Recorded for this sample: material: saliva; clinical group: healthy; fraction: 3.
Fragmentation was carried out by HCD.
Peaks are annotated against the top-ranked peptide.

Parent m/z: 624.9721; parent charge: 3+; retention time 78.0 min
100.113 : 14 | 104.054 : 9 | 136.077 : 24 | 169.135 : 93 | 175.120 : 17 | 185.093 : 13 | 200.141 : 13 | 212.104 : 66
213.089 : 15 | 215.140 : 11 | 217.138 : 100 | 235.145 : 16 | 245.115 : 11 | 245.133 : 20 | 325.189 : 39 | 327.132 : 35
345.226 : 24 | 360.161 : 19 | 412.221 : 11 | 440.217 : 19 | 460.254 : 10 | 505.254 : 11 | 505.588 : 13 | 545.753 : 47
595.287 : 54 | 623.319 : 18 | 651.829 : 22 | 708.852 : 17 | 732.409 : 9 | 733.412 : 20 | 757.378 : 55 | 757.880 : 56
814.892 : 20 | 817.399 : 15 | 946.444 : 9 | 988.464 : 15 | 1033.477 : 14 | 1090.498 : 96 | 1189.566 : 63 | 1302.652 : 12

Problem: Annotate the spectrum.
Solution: 817.399 y(7), 946.444 y(8), 1033.477 y(9), 1090.498 y(10), 545.753 y(10)^2, 1189.566 y(11), 595.287 y(11)^2, 1302.652 y(12), 651.829 y(12)^2, 708.852 y(13)^2, 757.378 y(14)^2, 505.254 y(14)^3, 814.892 y(15)^2, 245.133 b(2), 360.161 b(3), 217.138 a(2), 185.093 internal DP-28, 212.104 internal PN, 213.089 internal DP, 325.189 internal PNI, 327.132 internal DPN, 440.217 internal DPNI, 104.054 Imm-M, 136.077 Imm-Y, 505.588 y(14)^3 iso1, 757.880 y(14)^2 iso1

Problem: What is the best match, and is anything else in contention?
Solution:
* IMDPNIVGSEHYDVARG: almost certain